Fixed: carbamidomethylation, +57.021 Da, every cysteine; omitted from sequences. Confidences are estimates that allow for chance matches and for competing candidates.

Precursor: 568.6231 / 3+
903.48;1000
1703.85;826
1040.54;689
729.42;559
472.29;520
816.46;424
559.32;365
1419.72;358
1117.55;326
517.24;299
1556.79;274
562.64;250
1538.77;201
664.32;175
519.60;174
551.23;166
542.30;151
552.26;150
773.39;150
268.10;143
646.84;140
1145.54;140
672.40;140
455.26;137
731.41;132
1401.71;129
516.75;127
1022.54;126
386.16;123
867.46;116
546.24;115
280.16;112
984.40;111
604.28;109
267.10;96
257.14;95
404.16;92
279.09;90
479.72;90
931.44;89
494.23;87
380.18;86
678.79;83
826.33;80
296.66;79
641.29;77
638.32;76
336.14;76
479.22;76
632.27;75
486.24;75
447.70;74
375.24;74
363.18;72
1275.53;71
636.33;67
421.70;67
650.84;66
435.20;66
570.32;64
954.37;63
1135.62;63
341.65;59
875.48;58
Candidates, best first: {"FHEHIHSSGLSPSLR": "very strong"}
Mods: none | Molecular formula: C75H114N24O22 | Precursor mass error: -3.8 ppm | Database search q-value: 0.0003 | From protein: Peroxisomal acyl-coenzyme A oxidase 3 (Acox3, Q9EPL9) | Protein positions: 571-585 | Taxon: Mus musculus | Neutral mass: 1702.847 Da | Order not shown by the fragments: E3-H4, S13-R15
Interpreted peaks:
257.14: a2
280.16: y5 2+
375.24: y3
455.26: y4-NH3
472.29: y4
479.22: b8-H2O 2+
479.72: b8-H2O 2+ iso1
519.60: y14 3+
542.30: y5-NH3
551.23: b4
559.32: y5
636.33: a5
664.32: b5
672.40: y6
729.42: y7
816.46: y8
903.48: y9
1022.54: y10-H2O
1040.54: y10
1117.55: a10
1135.62: y11-H2O
1145.54: b10
1401.71: y13-H2O
1419.72: y13
1538.77: y14-H2O
1556.79: y14
1703.85: p

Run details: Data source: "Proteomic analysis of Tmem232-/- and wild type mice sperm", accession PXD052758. Material from Mus musculus was analysed. Enzyme: trypsin. Instrument of acquisition: timsTOF Pro. Fragment peaks have been charge-reduced to 1+ wherever their charge could be determined.